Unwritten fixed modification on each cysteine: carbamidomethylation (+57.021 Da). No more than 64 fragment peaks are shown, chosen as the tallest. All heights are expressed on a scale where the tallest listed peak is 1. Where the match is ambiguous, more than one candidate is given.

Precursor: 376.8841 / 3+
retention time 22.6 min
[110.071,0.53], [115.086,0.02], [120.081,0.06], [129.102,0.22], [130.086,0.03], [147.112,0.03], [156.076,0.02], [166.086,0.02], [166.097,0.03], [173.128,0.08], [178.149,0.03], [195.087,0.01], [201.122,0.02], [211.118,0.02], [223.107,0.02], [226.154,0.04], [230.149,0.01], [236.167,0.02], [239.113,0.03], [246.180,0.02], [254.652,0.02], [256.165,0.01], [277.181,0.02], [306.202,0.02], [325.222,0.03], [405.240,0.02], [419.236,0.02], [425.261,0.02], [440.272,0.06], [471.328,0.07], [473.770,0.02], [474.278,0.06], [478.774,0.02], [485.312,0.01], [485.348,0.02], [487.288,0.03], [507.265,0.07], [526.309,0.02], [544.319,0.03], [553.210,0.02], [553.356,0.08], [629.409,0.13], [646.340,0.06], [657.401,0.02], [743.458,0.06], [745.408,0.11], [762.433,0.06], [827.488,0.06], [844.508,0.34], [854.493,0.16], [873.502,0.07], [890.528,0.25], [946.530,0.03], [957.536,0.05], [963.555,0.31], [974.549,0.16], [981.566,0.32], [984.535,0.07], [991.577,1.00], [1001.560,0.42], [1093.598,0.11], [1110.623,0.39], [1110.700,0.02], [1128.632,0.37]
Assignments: 110.071 imm(H); 120.081 imm(F); 166.086 y1; 211.118 a2; 223.107 y2; 230.149 TK internal; 239.113 b2; 473.770 b9-NH3²⁺; 487.288 y9-H2O²⁺; 507.265 y5; 646.340 y6-NH3; 745.408 y7-NH3; 762.433 y7; 873.502 y8-NH3; 890.528 y8; 946.530 b9-NH3; 963.555 b9; 974.549 y9-NH3; 991.577 y9; 1128.632 parent
Assignment: HTKVRAGRGF (99%)
Mods: none
Molecular formula: C49H81N19O12
Calculated monoisotopic mass: 1127.6312 Da
Precursor error: -0.7 ppm
Intensity explained: 50%
Source protein: Large ribosomal subunit protein eL13 (RPL13, P26373)
Organism: Homo sapiens
Observed mass: 1127.630 Da
Residues whose order the peaks leave open: V4-R5, A6-R8

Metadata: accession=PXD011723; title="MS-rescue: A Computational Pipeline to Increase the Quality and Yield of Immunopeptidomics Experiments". The sample originates from Homo sapiens. Measurement was carried out with no protease digestion. For these measurements the instrument was Orbitrap Fusion Lumos.